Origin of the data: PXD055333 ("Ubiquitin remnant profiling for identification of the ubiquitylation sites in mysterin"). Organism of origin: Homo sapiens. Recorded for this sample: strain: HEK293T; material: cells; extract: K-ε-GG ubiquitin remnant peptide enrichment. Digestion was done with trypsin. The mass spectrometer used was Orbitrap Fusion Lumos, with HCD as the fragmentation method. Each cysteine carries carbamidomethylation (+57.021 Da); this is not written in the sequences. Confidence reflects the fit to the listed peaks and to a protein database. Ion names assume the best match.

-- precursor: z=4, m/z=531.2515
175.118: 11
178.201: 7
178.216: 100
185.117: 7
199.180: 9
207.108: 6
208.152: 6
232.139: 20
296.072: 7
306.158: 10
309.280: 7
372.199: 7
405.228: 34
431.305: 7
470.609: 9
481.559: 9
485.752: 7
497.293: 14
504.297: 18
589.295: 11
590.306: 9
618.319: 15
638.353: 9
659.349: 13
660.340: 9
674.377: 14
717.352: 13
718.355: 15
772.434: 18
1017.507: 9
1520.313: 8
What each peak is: 175.118 y1 | 306.158 y2 | 405.228 y3 | 504.297 y4
Rank 1: EHFEK[GG]WGTLTDCVVMR
Confidence: 0.90
Calculated mass: 2120.9772 Da
Precursor error: -0.1 ppm
Intensity explained: 17%
Cleavages seen: 4 of 15
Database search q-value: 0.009
Source protein: Heterogeneous nuclear ribonucleoprotein A3 (HNRNPA3, P51991)
Position in protein: 53-68
Observed mass: 2120.977 Da